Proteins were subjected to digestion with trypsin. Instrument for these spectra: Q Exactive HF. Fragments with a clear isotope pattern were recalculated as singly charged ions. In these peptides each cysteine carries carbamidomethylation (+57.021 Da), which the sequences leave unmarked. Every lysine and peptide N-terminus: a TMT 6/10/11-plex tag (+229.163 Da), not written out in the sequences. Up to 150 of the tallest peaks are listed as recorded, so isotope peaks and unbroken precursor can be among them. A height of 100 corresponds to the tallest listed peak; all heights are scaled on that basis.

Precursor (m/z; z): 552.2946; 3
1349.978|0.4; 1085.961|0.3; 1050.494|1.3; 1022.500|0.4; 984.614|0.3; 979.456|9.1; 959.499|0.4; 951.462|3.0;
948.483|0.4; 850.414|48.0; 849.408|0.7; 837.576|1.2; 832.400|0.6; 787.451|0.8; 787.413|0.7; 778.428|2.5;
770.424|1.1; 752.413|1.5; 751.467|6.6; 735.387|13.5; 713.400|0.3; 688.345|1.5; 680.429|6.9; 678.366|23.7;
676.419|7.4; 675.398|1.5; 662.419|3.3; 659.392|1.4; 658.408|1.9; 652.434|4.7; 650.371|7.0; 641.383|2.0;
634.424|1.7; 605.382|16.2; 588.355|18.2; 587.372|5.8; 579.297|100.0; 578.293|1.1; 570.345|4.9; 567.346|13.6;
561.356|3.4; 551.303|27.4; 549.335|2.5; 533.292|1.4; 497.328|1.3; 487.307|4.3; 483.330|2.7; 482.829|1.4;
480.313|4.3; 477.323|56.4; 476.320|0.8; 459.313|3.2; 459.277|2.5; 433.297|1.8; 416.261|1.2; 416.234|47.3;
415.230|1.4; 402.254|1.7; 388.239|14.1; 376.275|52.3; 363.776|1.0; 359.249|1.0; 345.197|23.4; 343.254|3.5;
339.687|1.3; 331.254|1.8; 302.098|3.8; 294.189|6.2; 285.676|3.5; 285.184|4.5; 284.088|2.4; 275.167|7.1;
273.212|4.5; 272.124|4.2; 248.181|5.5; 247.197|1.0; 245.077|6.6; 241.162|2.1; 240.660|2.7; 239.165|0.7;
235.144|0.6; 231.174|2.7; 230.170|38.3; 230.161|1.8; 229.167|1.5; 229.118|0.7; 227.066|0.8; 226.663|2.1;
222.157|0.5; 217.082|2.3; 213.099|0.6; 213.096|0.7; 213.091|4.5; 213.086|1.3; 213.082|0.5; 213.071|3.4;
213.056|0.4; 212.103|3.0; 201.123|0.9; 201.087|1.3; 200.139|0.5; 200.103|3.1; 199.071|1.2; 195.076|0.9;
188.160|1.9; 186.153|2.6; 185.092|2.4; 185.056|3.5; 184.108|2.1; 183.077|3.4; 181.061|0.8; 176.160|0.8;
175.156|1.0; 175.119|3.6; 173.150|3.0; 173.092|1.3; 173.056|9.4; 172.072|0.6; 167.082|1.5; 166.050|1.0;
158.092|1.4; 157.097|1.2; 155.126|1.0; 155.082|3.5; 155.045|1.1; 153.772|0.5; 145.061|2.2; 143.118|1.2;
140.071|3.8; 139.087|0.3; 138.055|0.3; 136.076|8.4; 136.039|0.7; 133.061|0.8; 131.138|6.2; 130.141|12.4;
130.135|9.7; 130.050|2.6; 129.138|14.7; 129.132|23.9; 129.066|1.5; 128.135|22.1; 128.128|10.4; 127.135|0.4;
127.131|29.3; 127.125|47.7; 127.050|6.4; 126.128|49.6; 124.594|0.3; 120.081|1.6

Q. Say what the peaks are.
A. 376.28: y(1), 477.32: y(2), 239.17: y(2)++, 605.38: y(3), 676.42: y(4), 345.20: b(1), 416.23: b(2), 579.30: b(3), 678.37: b(4), 735.39: b(5), 850.41: b(6), 979.46: b(7), 1050.49: b(8), 359.25: y(1)-NH3, 459.31: y(2)-H2O, 230.16: y(2)-H2O++, 587.37: y(3)-H2O, 588.36: y(3)-NH3, 294.19: y(3)-H2O++, 658.41: y(4)-H2O, 659.39: y(4)-NH3, 787.45: y(5)-H2O, 959.50: y(7)-H2O, 832.40: b(6)-H2O, 388.24: a(2), 650.37: a(4), 951.46: a(7), 1022.50: a(8), 145.06: int GD-CO, 157.10: int VG, 173.06: int GD, 173.09: int EA-CO, 183.08: int EA-H2O, 200.10: int AQ, 201.09: int EA, 217.08: int DE-CO, 227.07: int DE-H2O, 245.08: int DE, 272.12: int VGD, 284.09: int GDE-H2O, 302.10: int GDE, 136.08: immonium Y, 230.17: whole tag, 126.13: tag reporter, 127.13: tag reporter, 127.13: tag reporter, 127.14: tag reporter, 128.13: tag reporter, 128.14: tag reporter, 129.13: tag reporter, 129.14: tag reporter, 130.14: tag reporter, 130.14: tag reporter, 131.14: tag reporter, 231.17: whole tag isotope

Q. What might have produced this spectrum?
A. {"DAYVGDEAQTK": "very strong"}

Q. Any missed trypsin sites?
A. The peptide contains none.

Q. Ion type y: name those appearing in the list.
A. y1, y2, y3 and y4.

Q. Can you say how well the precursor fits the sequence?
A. Theoretical m/z 552.2945; mass error +0.2 ppm.